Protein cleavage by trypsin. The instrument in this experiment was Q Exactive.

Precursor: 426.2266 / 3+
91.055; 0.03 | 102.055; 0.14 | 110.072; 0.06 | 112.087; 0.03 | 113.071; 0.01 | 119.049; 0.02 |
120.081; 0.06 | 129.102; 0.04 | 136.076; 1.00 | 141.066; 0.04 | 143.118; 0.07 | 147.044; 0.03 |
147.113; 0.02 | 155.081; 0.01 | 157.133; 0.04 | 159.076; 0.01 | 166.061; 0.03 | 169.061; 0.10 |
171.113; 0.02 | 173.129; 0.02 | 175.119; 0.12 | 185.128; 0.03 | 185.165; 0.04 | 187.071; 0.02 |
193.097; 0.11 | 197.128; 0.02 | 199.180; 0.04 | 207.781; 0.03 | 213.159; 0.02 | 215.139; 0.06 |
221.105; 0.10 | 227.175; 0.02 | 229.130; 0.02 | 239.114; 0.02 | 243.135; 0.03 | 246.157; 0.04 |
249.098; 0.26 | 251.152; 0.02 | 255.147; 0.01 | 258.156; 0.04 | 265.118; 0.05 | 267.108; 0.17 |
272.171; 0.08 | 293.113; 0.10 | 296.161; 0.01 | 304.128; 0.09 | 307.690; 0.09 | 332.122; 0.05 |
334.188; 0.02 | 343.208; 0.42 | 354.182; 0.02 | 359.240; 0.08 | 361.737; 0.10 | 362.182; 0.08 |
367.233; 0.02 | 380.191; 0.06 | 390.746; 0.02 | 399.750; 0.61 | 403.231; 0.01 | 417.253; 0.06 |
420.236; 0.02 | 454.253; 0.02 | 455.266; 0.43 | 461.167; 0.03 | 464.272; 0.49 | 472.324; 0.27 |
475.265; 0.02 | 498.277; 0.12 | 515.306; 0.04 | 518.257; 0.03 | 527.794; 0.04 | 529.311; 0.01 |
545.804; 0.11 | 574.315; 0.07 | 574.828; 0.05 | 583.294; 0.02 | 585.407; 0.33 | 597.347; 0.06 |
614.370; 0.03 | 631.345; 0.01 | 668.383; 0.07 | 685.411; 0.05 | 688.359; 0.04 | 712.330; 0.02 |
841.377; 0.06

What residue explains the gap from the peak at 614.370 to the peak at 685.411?
Gap of 71.041 observed, consistent with residue mass 71.037 for alanine (A).

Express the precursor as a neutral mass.
That works out to 1275.658 Da: (m/z − 1.00728) × 3.

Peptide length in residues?
Length: 11 residues.

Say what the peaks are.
{"y1+": 175.119, "y2+": 272.171, "y4+": 515.306, "y4++": 258.156, "y5+": 614.370, "y5++": 307.690, "y6+": 685.411, "y6++": 343.208, "y7++": 399.750, "y8++": 464.272, "y9++": 545.804, "y10++": 574.315, "b2+": 187.071, "y2-NH3+": 255.147, "y4-NH3+": 498.277, "y5-NH3+": 597.347, "y6-NH3+": 668.383, "y7-H2O++": 390.746, "y8-H2O++": 455.266, "b2-H2O+": 169.061, "b3-H2O+": 332.122, "b4-H2O+": 461.167, "a1+": 102.055, "a2+": 159.076, "AV-CO internal": 143.118, "LA-CO internal": 157.133, "AV internal": 171.113, "LA internal": 185.128, "EL-CO internal": 215.139, "EL internal": 243.135, "YE-CO internal": 265.118, "YE internal": 293.113, "imm R-NH3": 112.087, "imm Y": 136.076}

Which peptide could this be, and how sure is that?
EGYELAVSRPR
Match probability: 99%
Could also be: n/a
Probable co-eluting peptide: EHILLAR, 2+, precursor 426.26. Ions: y2+ 246.157, b2+ 267.108, y3+ 359.240, b3+ 380.191, y4+ 472.324, y5+ 585.407